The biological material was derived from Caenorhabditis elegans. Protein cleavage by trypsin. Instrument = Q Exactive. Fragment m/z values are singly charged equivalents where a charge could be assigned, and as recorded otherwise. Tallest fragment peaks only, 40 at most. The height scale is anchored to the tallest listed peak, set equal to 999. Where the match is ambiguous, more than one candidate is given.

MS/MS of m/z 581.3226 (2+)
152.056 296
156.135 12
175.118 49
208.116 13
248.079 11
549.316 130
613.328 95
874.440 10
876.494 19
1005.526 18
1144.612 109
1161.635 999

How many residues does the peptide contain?
Residue count: 10.

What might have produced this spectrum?
1. REIVDFGGLR (prob. 0.99)

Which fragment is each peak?
175.118 [y1], 549.316 [y5], 613.328 [b5], 874.440 [b8], 876.494 [y8], 1005.526 [y9], 1161.635 [precursor]